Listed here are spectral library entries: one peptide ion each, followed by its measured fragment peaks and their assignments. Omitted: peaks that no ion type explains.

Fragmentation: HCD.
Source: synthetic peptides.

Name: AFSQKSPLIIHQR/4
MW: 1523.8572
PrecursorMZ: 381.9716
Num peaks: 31
110.0715 7 imm H
120.0809 100 imm F
175.1190 9 y1
183.1492 10 int PL-CO
191.1179 84 a2
211.1441 12 int PL
216.0979 17 int SQ
219.1128 18 b2
220.6219 22 y3++
277.1638 22 y4++
292.8519 13 y7+++
298.1758 6 int SPL
303.1774 19 y2
324.2280 5 int PLI
333.7059 13 y5++
344.1931 5 int SQK
390.2480 10 y6++
431.2245 9 int SQKS
436.2578 95 y11+++
438.7742 57 y7++
440.2362 81 y3
482.2904 37 y8++
485.2809 50 y12+++
546.3381 38 y9++
553.3206 74 y4
601.8569 6 y10-NH3++
653.8836 5 y11++
666.4049 39 y5
779.4885 9 y6
876.5409 11 y7
963.5739 6 y8
Certainty: near certain, 99%

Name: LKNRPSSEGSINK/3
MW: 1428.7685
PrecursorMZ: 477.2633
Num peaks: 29
129.1024 38 y1-H2O
130.0865 2 y1-NH3
147.1130 5 y1
225.1598 1 b2-NH3
242.1864 6 b2
244.1292 2 y2-NH3
256.6688 1 b4++
261.1559 4 y2
439.5689 16 y12+++
456.7485 5 b8++
459.7312 1 y9++
471.2607 10 p-H2O+++
471.5911 16 p-NH3+++
485.2617 1 b9++
512.3326 1 b4
518.2939 4 y5
519.7697 2 b10-H2O++
528.7753 6 b10++
537.7817 3 y10++
576.3123 3 b11-H2O++
585.3179 7 b11++
586.2881 4 y11-NH3++
594.8023 100 y11++
633.8259 1 b12-NH3++
642.3391 8 b12++
642.8351 9 b12++ 13C
649.8474 1 y12-H2O++
650.3400 2 y12-NH3++
658.8499 28 y12++
Certainty: near certain, 99%